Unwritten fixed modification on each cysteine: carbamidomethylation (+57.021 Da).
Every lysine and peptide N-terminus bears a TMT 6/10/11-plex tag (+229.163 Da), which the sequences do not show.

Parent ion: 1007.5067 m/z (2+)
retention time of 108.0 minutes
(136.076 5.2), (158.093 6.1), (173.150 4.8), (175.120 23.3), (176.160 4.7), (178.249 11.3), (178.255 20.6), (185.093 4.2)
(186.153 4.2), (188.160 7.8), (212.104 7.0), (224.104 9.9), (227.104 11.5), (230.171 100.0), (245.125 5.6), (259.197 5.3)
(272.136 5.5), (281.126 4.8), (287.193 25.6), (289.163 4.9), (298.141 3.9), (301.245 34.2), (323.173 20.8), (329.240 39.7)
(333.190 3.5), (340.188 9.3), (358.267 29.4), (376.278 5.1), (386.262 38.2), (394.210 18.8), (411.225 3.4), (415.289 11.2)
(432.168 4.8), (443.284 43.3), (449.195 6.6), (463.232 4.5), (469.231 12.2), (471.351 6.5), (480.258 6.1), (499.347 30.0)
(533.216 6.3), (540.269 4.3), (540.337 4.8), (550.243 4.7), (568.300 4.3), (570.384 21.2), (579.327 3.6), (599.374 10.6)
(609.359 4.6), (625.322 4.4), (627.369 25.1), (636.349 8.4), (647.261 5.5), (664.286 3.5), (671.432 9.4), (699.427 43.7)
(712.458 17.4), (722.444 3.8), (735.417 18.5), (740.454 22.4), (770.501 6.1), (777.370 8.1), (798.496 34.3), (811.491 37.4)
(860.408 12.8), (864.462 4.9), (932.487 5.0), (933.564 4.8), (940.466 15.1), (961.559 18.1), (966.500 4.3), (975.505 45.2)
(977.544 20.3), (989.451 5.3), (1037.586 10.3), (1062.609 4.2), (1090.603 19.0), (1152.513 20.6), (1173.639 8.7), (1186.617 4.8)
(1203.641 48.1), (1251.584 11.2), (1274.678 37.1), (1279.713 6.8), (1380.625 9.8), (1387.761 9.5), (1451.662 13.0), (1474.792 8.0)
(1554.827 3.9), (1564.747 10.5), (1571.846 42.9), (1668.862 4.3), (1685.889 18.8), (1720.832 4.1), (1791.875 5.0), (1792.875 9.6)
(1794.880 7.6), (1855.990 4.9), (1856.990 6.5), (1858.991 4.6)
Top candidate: GVLAEVYEM[+15.9949]LNTCNR
Confidence in the match: confident, 99%
Molecular formula: C82[13C]4H141N22[15N]O28S2
Monoisotopic mass: 2012.9862 Da
Error: +6.3 ppm
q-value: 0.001
Source protein: Glycolate oxidase iron-sulfur subunit (Dhaf_4384, B8FVI7)
Location: 2-16
Organism: Desulfitobacterium hafniense
Order taken from the database: none
Explained peaks: intact tag (230.17); prec-64^2+ (975.51); b5 (699.43); b2 (386.26); b6 (798.50); b3 (499.35); a2 (358.27); b1 (287.19); y1 (175.12); b4 (570.38); y9-64 (1152.51); b8 (1090.60); b7 (961.56); y12-64 (1451.66); y7-64 (860.41); y10-64 (1251.58); y13-64 (1564.75); y11-64 (1380.63); a5 (671.43); b9-64 (1173.64); y6 (777.37); y3 (449.20); a3 (471.35); y4-17 (533.22); a6 (770.50); y1-17 (158.09); y2-17 (272.14); y5-17 (647.26); a1 (259.20); y8-64 (989.45); immonium Y (136.08); y2 (289.16); y3-17 (432.17); a7 (933.56); y4 (550.24); a8 (1062.61); y5 (664.29)

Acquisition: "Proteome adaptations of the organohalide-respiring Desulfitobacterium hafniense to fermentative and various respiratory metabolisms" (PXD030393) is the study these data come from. Derived from Desulfitobacterium hafniense DCB-2. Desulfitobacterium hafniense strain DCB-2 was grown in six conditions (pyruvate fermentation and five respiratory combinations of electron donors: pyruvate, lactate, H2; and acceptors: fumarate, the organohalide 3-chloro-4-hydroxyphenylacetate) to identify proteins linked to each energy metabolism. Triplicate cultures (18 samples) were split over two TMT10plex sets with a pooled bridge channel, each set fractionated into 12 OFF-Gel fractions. Sample details: strain: DCB-2; material: cells; extract: OFF-Gel peptide fraction; fraction: 02. Peptides were produced with trypsin as the protease. How were the spectra acquired? On Orbitrap Fusion Lumos, using HCD.